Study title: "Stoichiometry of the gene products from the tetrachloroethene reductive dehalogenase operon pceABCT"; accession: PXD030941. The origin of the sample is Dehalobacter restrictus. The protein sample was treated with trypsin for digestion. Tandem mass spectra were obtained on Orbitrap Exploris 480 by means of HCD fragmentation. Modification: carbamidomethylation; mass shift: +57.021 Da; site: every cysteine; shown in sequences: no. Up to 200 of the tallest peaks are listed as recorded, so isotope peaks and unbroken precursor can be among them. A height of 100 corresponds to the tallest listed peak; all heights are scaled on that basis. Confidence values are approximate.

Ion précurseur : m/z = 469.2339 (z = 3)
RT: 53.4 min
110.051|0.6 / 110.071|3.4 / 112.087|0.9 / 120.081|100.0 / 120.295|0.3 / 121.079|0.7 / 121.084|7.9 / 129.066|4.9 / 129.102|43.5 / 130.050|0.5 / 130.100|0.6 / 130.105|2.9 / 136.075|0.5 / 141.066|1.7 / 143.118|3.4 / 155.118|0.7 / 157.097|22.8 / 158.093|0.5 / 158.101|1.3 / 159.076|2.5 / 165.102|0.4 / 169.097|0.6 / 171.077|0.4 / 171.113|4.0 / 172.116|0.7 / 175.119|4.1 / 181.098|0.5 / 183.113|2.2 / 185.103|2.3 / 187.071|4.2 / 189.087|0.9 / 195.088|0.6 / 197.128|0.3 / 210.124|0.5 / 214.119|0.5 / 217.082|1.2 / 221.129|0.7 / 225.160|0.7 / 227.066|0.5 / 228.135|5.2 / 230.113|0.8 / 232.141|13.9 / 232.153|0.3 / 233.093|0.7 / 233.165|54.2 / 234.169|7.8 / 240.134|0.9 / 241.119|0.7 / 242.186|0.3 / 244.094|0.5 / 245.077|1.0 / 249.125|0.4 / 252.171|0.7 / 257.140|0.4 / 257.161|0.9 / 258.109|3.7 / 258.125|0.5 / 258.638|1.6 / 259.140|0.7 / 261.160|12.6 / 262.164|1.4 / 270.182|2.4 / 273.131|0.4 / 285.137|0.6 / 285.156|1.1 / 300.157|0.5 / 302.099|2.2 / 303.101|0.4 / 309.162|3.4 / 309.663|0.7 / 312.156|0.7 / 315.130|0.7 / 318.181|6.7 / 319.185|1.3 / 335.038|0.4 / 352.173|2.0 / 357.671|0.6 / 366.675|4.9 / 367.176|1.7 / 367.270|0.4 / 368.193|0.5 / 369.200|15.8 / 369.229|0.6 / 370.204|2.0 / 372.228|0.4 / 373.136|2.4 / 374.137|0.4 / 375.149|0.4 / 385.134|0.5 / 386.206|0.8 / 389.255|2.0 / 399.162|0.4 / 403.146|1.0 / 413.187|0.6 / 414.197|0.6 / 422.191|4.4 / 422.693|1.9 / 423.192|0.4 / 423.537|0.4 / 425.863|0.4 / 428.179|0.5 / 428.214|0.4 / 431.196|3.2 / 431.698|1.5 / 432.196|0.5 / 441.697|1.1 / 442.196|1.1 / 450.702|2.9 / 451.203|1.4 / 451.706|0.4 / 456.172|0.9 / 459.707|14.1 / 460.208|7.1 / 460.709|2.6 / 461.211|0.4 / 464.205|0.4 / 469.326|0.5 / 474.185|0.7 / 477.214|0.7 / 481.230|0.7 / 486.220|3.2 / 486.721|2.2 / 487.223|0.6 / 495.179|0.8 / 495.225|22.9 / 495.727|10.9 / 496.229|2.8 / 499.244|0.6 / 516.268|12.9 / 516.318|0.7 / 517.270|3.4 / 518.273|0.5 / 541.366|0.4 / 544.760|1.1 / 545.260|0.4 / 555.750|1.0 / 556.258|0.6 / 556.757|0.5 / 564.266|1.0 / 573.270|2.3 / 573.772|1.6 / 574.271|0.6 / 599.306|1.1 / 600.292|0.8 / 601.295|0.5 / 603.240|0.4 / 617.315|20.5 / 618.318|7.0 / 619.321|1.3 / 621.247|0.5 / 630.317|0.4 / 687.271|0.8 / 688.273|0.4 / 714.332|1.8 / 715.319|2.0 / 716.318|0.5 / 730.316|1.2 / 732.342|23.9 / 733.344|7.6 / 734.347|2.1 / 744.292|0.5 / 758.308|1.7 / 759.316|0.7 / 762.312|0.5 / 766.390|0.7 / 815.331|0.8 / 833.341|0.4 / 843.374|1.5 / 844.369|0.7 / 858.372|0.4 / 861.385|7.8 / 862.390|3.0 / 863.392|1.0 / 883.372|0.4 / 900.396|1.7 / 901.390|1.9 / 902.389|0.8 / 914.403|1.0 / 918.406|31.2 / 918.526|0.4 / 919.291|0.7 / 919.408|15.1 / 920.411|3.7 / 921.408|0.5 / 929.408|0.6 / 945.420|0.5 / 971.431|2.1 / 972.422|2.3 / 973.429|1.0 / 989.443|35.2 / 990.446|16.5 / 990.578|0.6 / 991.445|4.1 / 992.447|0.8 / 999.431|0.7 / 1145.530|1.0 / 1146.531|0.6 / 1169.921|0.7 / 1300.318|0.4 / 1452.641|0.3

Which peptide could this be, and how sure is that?
FLGVAGEDTFHGR
Est. probability: 0.99

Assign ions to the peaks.
imm(F) 120.081
a2 233.165
internal GV-CO 129.102
y9 989.443
y8 918.406
y6 732.342
y9 2+ 495.225
internal GV 157.097
y5 617.315
y9 isotope 990.446
y3 369.200
y8 isotope 919.408
y8 2+ 459.707
y2 232.141
y4 516.268
b2 261.160
y9 2+ isotope 495.727
imm(F) isotope 121.084
y7 861.385
a2 isotope 234.169
y6 isotope 733.344
y8 2+ isotope 460.208
y5 isotope 618.318
b3 318.181
internal GVA 228.135
y6 2+ 366.675
internal AG 129.066
y7-H2O 2+ 422.191
internal GE 187.071
y9 2nd isotope 991.445
y1 175.119
internal LG 171.113
y8 2nd isotope 920.411
internal AGE 258.109
internal LG-CO 143.118
y4 isotope 517.270
y5 2+ 309.162
imm(H) 110.071
y9-H2O 2+ 486.220
y7 2+ 431.196
y7 isotope 862.390
internal GV-CO isotope 130.105
y8-H2O 2+ 450.702
y9 2+ 2nd isotope 496.229
y8 2+ 2nd isotope 460.709
internal GE-CO 159.076
internal AGED 373.136
internal LGV 270.182
y3 2+ 185.103
y11 2+ 573.270
y9-NH3 972.422
internal GED 302.099
y9-H2O 2+ isotope 486.721
y9-H2O 971.431
y6 2nd isotope 734.347
y3-NH3 352.173
y3 isotope 370.204
y6-NH3 715.319
y7-H2O 2+ isotope 422.693
y6-H2O 714.332
y8-H2O 900.396
y6 2+ isotope 367.176
y11 2+ isotope 573.772
y4 2+ 258.638
y7-H2O 843.374
y7 2+ isotope 431.698
y8-H2O 2+ isotope 451.203
b2 isotope 262.164
b3 isotope 319.185
internal GV isotope 158.101
y5 2nd isotope 619.321
internal DT 217.082
y10 2+ 544.760
internal GVAG 285.156
y5-H2O 599.306
y9-NH3 isotope 973.429
y11-H2O 2+ 564.266
internal ED 245.077
y7 2nd isotope 863.392
internal GEDT 403.146
y11 1145.530
internal DT-CO 189.087
imm(R-NH3) 112.087
y5-NH3 600.292
y9 3rd isotope 992.447
internal TF-CO 221.129
y4 2+ isotope 259.140
y5 2+ isotope 309.663
internal LG isotope 172.116
internal FH 285.137
y4-NH3 499.244
y11 isotope 1146.531
y9-H2O 2+ 2nd isotope 487.223
y11 2+ 2nd isotope 574.271
internal HG 195.088
y6-H2O 2+ 357.671
internal ED-H2O 227.066
y8 3rd isotope 921.408
y7 2+ 2nd isotope 432.196
y4 2nd isotope 518.273
y5-H2O 2+ 300.157
y5-NH3 isotope 601.295
y1-NH3 158.093
y6-NH3 isotope 716.318
y10 2+ isotope 545.260
internal AGED isotope 374.137
internal FH-CO 257.140
internal GED isotope 303.101
y7-H2O 2+ 2nd isotope 423.192
y8-H2O 2+ 2nd isotope 451.706
y8 2+ 3rd isotope 461.211
internal TF 249.125

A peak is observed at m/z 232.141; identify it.
The ion y2 gives the peak at m/z 232.141; it corresponds to the last 2 residues (GR), charge 1+.

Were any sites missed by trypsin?
No missed cleavages.